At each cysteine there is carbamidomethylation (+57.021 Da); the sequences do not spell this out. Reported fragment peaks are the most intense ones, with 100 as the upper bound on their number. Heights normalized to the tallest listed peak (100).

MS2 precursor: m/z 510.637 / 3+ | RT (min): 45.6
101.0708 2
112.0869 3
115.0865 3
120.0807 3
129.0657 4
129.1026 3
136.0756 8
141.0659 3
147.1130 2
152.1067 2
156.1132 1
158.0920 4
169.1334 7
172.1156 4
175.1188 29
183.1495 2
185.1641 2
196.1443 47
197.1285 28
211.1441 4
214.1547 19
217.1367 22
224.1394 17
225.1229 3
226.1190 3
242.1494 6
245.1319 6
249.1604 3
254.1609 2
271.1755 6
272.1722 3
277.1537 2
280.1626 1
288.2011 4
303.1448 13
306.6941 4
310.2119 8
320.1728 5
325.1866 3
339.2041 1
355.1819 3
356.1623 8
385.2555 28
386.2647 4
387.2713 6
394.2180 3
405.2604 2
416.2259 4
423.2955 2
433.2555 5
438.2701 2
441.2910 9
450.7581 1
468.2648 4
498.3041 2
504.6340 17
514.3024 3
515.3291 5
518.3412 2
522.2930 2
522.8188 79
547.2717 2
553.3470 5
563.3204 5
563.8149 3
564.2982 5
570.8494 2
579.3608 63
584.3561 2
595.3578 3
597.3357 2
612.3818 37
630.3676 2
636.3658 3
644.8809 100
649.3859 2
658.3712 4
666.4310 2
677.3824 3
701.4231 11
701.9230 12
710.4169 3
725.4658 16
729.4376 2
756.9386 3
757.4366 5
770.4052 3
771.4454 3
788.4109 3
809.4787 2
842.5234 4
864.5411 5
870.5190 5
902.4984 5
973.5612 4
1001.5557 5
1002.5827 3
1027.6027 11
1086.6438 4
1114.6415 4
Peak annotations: 644.8809 = y(10) 2+; 522.8188 = y(8) 2+; 579.3608 = y(9) 2+; 612.3818 = y(5); 175.1188 = y(1); 217.1367 = internal-LM-CO; 214.1547 = a(2); 504.6340 = p-H2O 3+; 224.1394 = b(2)-H2O; 725.4658 = y(6); 701.9230 = y(11) 2+ iso1; 701.4231 = y(11) 2+; 1027.6027 = y(8)-NH3; 441.2910 = y(7) 2+; 356.1623 = b(3)-NH3; 136.0756 = imm Y; 387.2713 = y(3); 245.1319 = internal-LM; 242.1494 = b(2); 271.1755 = y(2)-NH3; 864.5411 = y(7)-NH3; 515.3291 = y(4); 564.2982 = internal-MIYR; 563.3204 = b(9)-H2O 2+; 320.1728 = internal-YR; 433.2555 = internal-IYR; 211.1441 = internal-LP; 158.0920 = y(1)-NH3; 288.2011 = y(2); 306.6941 = y(5) 2+; 468.2648 = b(4)-H2O; 636.3658 = y(10)-NH3 2+; 514.3024 = y(8)-NH3 2+; 788.4109 = b(6)-NH3; 355.1819 = b(3)-H2O; 226.1190 = internal-PQ; 595.3578 = y(5)-NH3; 249.1604 = internal-IY-CO; 394.2180 = b(6)-H2O 2+; 112.0869 = imm R-NH3; 225.1229 = b(2)-NH3; 325.1866 = internal-PQV; 570.8494 = y(9)-NH3 2+; 183.1495 = internal-LP-CO; 438.2701 = internal-LPQV; 101.0708 = a(1); 277.1537 = internal-IY; 498.3041 = y(4)-NH3; 450.7581 = b(7)-H2O 2+; 339.2041 = internal-LPQ
Putative peptide: QLMIYRLPQVLR, firm, 99%
Modifications: none
Molecular formula: C70H120N20O16S
Cleavages seen: 11 of 11
Neutral mass: 1528.889 Da
Residues the ladder does not order: none

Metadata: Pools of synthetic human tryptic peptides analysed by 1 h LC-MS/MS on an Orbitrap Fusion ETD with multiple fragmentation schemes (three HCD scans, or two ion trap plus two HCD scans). Recorded for this sample: run type: standard. Spectra were acquired by HCD fragmentation. No biological sample was used; the peptides were synthesised.